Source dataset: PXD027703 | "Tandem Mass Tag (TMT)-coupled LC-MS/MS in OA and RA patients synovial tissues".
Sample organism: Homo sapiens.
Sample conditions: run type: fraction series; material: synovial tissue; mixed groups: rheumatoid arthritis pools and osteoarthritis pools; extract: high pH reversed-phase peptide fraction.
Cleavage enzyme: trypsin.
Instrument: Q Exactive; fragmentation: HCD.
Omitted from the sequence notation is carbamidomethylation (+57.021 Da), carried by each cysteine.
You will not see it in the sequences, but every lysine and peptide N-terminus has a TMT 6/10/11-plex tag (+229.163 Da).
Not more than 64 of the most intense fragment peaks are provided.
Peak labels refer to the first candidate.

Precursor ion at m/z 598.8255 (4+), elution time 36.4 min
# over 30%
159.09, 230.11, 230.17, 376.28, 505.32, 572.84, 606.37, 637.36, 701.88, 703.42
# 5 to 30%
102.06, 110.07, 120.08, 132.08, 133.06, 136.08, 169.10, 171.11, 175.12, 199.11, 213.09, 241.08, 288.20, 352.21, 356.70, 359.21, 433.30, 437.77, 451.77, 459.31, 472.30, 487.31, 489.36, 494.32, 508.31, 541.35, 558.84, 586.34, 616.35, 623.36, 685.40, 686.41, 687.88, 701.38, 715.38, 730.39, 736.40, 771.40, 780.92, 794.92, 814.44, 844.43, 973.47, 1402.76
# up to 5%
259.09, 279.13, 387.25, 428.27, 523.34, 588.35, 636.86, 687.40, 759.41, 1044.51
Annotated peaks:
102.06	immonium E
159.09	immonium W
171.11	internal TP-CO
199.11	internal TP
230.17	whole tag
241.08	internal EE-H2O
259.09	internal EE
352.21	y4++
376.28	y1
387.25	b3++
451.77	b4++
487.31	y2-H2O
505.32	y2
508.31	b5++
572.84	b6++
588.35	y3-H2O
606.37	y3
637.36	b7++
701.88	b8++
703.42	y4
794.92	b9++
1402.76	b8
Proposed peptides: {"KGEELEEEWTPTEK": "99%"}
Chemical formula: C98[13C]12H173N20[15N]3O35
Explained intensity: 57%
Cleavages seen: 11 of 13
Protein: Adipocyte enhancer-binding protein 1 (AEBP1, Q8IUX7)
Precursor neutral mass: 2391.273 Da
Order not shown by the fragments: K1-E3